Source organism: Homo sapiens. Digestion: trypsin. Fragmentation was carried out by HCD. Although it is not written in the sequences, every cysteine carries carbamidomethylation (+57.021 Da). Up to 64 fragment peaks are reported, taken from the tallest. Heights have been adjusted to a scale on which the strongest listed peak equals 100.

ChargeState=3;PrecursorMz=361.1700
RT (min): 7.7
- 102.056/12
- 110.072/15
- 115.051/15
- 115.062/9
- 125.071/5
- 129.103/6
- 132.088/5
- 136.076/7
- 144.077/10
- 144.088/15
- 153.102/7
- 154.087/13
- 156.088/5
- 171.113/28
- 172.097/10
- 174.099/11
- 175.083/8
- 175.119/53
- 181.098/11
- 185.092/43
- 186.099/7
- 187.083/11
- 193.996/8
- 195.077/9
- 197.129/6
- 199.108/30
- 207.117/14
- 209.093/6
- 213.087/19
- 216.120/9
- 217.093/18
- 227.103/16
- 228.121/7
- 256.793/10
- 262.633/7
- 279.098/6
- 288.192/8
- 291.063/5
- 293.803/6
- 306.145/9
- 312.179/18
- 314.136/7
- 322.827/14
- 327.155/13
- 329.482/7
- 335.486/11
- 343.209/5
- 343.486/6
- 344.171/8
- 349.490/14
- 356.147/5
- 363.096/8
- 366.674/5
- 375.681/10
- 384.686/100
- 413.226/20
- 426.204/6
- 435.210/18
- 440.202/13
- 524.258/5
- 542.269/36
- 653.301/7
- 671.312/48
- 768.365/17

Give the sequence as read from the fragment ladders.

At charge 3+, a precursor m/z of 361.1700 gives a neutral mass of 1080.488 Da.

Reading the y ions from the C-terminus, with water plus a proton (19.018) as the start:
y1 175.119: +156.101 = R
y2 312.179: +137.060 = H
y3 413.226: +101.047 = T
y4 542.269: +129.043 = tentatively E
y5 671.312: +129.043 = E
y6 768.365: +97.053 = P
Intact peptide (MH+) less the final y ion: 313.13 = an unread stretch

b series from the N-terminal end, starting value H+ (1.007):
b2 213.087: +212.080 = possibly D + P
b3 314.136: +101.049 = T

Partial sequence: <212.080>TPE<129.043>THR.

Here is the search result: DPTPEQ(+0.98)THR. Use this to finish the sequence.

The gap of 212.080 is DP, calculated 212.080.
The gap of 129.043 is Q(+0.98), calculated 129.043.
Peptide mass: 1080.484 Da (calculated).

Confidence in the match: 99%
Identified fragments:
175.119 y1
312.179 y2
413.226 y3
207.117 y3++
542.269 y4
671.312 y5
768.365 y6
384.686 y6++
256.793 y6+++
435.210 y7++
322.827 y8+++
213.087 b2
314.136 b3
524.258 y4-H2O
262.633 y4-H2O++
653.301 y5-H2O
327.155 y5-H2O++
375.681 y6-H2O++
426.204 y7-H2O++
195.077 b2-H2O
185.092 a2
171.113 internal PT-CO
181.098 internal PT-H2O
199.108 internal PT
209.093 internal PE-H2O
227.103 internal PE
356.147 internal PEQ(+0.98)
102.056 Imm-E
110.072 Imm-H